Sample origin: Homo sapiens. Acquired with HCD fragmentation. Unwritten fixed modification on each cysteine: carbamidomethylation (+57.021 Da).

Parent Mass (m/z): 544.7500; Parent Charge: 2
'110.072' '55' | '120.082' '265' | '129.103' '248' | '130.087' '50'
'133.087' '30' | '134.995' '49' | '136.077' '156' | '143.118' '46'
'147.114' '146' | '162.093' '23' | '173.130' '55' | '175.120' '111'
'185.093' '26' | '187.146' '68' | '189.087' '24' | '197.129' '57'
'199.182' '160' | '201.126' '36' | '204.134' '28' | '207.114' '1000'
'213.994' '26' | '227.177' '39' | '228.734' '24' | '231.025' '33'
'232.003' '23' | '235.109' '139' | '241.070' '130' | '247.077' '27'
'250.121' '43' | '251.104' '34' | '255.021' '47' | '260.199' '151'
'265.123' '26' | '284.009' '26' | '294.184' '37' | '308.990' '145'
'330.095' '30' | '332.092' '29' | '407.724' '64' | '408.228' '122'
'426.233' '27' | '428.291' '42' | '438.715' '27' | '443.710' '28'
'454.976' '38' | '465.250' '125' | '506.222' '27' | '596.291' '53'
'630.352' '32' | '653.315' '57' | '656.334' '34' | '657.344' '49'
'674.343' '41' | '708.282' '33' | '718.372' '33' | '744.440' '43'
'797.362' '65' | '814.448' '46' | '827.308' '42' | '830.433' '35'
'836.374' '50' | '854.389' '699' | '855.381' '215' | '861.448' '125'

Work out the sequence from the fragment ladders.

Precursor neutral mass is 1087.485 Da (m/z 544.7500, charge state 2+).

With water plus a proton (19.018) as the starting point, the y ladder from the C-terminus reads:
y1 147.114: +128.096 = K
y2 294.184: +147.070 = F
y3 408.228: +114.044 = N
y4 465.250: +57.022 = G
y5 596.291: +131.041 = M
y6 653.315: +57.024 = G
y8 797.362: +144.047 = a gap that could be G + S
y9 854.389: +57.027 = G
End of the y ladder to MH+: 234.10 = a gap that could be A + Y, or F + S, or H + P

Together the steps give [234.10]G[144.047]GMGNFK, with each open stretch written as its mass.

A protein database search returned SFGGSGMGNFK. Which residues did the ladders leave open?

Gap 234.10 -> SF (234.100)
Gap 144.047 -> GS (144.053)
Calculated mass 1087.476 Da; observed 1087.485 Da.

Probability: 0.99
Explained peaks:
* 120.082 = immonium F
* 129.103 = y1-H2O+
* 130.087 = y1-NH3+
* 147.114 = y1+
* 207.114 = a2+
* 235.109 = b2+
* 294.184 = y2+
* 408.228 = y3+
* 465.250 = y4+
* 596.291 = y5+
* 653.315 = y6+
* 797.362 = y8+
* 836.374 = y9-H2O+
* 854.389 = y9+